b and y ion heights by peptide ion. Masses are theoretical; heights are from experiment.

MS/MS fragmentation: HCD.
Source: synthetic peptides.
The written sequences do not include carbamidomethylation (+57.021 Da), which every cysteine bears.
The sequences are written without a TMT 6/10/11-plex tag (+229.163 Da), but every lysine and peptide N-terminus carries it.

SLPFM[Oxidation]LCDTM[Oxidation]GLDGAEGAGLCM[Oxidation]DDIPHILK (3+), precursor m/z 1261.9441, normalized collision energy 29
317.202=8.0% = b1,
370.255=9.0% = y4^2,
376.276=31.0% = y1,
418.781=33.0% = y5^2,
430.286=32.0% = b2,
475.323=10.0% = y6^2,
489.360=38.0% = y2,
532.837=6.0% = y7^2,
590.350=2.0% = y8^2,
602.444=20.0% = y3,
663.868=2.0% = y9^2,
674.407=7.0% = b4,
739.503=9.0% = y4,
743.883=8.0% = y10^2,
800.425=4.0% = y11^2,
821.443=9.0% = b5,
828.936=16.0% = y12^2,
836.556=100.0% = y5,
864.455=5.0% = y13^2,
892.965=17.0% = y14^2,
934.527=13.0% = b6,
949.640=10.0% = y6,
957.487=5.0% = y15^2,
1021.516=20.0% = y17^2,
1079.030=3.0% = y18^2,
1094.558=10.0% = b7,
1164.082=3.0% = y20^2,
1179.693=5.0% = y8,
1209.585=14.0% = b8,
1237.600=3.0% = y21^2,
1288.124=2.0% = y22^2,
1310.632=9.0% = b9,
1326.729=4.0% = y9,
1457.668=7.0% = b10,
1486.760=9.0% = y10,
1627.773=4.0% = b12,
1742.800=10.0% = b13,
1784.924=3.0% = y14,
1870.859=3.0% = b15

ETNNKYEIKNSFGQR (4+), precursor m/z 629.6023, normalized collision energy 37
175.119=88.2% = y1,
359.213=29.4% = b1,
460.260=5.9% = b2,
507.267=11.8% = y4,
523.306=41.2% = b5^2,
533.304=11.8% = y7^2,
574.303=11.8% = b3,
589.846=41.2% = y8^2,
594.299=11.8% = y5,
603.356=41.2% = b9^3,
604.837=23.5% = b6^2,
610.021=11.8% = y11^3,
641.370=29.4% = b10^3,
648.035=11.8% = y12^3,
654.367=17.7% = y9^2,
669.359=52.9% = b7^2,
670.381=35.3% = b11^3,
688.346=5.9% = b4,
708.342=23.5% = y6,
719.403=35.3% = b12^3,
719.732=47.1% = y14^3,
725.901=17.7% = b8^2,
735.899=23.5% = y10^2,
738.411=29.4% = b13^3,
781.097=100.0% = b14^3,
1079.094=5.9% = y14^2

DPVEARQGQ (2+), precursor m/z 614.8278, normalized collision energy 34
147.076=7.0% = y1,
204.098=7.0% = y2,
332.156=3.0% = y3,
345.197=100.0% = b1,
442.250=3.0% = b2,
442.733=2.0% = y8^2,
449.253=17.0% = b6^2,
488.258=2.0% = y4,
541.318=11.0% = b3,
541.793=11.0% = b8^2,
559.295=35.0% = y5,
670.361=28.0% = b4,
688.337=4.0% = y6,
741.398=7.0% = b5,
787.406=2.0% = y7,
884.458=86.0% = y8,
897.499=1.0% = b6

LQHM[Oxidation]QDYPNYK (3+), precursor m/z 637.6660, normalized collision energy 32
304.690=18.0% = b3^2,
343.254=4.0% = b1,
375.721=37.0% = y4^2,
376.276=19.0% = y1,
378.207=23.0% = b4^2,
442.237=14.0% = b5^2,
457.253=5.0% = y5^2,
471.313=16.0% = b2,
499.750=100.0% = b6^2,
539.339=21.0% = y2,
581.282=18.0% = b7^2,
608.372=20.0% = b3,
629.808=2.0% = b8^2,
653.382=21.0% = y3,
686.829=1.0% = b9^2,
750.435=76.0% = y4,
755.407=3.0% = b4,
913.498=9.0% = y5,
998.493=4.0% = b6,
1028.525=4.0% = y6,
1156.584=2.0% = y7,
1161.556=4.0% = b7

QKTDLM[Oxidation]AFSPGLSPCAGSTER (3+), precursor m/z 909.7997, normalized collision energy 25
175.119=5.0% = y1,
358.229=2.0% = b1,
405.209=1.0% = y3,
408.771=1.0% = b3^2,
439.195=6.0% = y8^2,
466.284=47.0% = b4^2,
482.711=3.0% = y9^2,
492.241=1.0% = y4,
522.826=5.0% = b5^2,
549.263=4.0% = y5,
596.344=13.0% = b6^2,
616.290=46.0% = y12^2,
620.300=3.0% = y6,
631.863=24.0% = b7^2,
659.806=13.0% = y13^2,
705.397=49.0% = b8^2,
748.913=100.0% = b9^2,
780.331=2.0% = y7,
797.439=1.0% = b10^2,
825.950=6.0% = b11^2,
877.383=32.0% = y8,
882.492=30.0% = b12^2,
926.008=24.0% = b13^2,
931.561=3.0% = b4,
964.415=27.0% = y9,
1044.645=3.0% = b5,
1054.550=2.0% = b15^2,
1077.499=5.0% = y10,
1090.068=3.0% = b16^2,
1134.521=11.0% = y11,
1191.681=2.0% = b6,
1231.574=66.0% = y12,
1262.718=3.0% = b7,
1277.140=4.0% = b20^2,
1318.606=26.0% = y13,
1409.786=5.0% = b8,
1465.674=6.0% = y14,
1496.818=11.0% = b9,
1536.711=3.0% = y15,
1796.831=4.0% = y17

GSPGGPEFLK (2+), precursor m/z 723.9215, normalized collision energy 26
287.192=21.4% = b1,
374.224=100.0% = b2,
376.276=50.0% = y1,
489.360=21.4% = y2,
528.298=14.3% = b4,
537.313=28.6% = y8^2,
580.829=7.1% = y9^2,
585.319=21.4% = b5,
636.428=28.6% = y3,
811.415=28.6% = b7,
862.524=28.6% = y5,
919.545=14.3% = y6,
958.483=21.4% = b8,
976.567=7.1% = y7,
1071.567=35.7% = b9,
1073.619=92.9% = y8,
1160.651=14.3% = y9